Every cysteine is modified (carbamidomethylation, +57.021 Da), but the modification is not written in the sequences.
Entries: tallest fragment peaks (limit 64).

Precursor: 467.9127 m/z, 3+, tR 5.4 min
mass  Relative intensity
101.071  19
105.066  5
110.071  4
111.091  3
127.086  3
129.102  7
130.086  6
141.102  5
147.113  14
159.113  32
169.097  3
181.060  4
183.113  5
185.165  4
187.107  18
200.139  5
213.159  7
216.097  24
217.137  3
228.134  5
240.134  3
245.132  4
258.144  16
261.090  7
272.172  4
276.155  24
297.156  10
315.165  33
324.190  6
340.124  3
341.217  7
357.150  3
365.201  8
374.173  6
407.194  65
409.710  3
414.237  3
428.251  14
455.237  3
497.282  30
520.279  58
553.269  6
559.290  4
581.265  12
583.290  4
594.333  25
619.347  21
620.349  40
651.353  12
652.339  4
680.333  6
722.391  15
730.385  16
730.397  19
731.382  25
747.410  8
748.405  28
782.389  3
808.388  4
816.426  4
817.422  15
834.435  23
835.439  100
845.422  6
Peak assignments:
m/z 497.28: y4
m/z 594.33: y5
m/z 101.07: Q immonium
m/z 722.39: y7
m/z 581.27: b5
m/z 651.35: y6
m/z 553.27: a5
m/z 680.33: b6
m/z 808.39: b8
m/z 110.07: H immonium
m/z 652.34: a6
m/z 272.17: y2
m/z 340.12: b3
Possible sequences:
* SDHQLVAGPPQPR: 90%
Modified residues: none | Elemental formula: C60H96N20O19 | Calculated monoisotopic mass: 1400.7161 Da | Matched intensity: 16% | Backbone bonds with an ion: 7 of 12 | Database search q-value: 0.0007 | Neutral mass: 1400.716 Da | Stretches of unproven order: S1-H3, Q4-L5, P10-Q11, P12-R13

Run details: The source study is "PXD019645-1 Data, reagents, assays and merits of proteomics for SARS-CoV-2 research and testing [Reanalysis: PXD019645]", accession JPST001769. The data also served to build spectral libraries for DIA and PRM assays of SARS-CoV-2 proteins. The proteins were cleaved with trypsin. Note that the instrument was Orbitrap Fusion Lumos.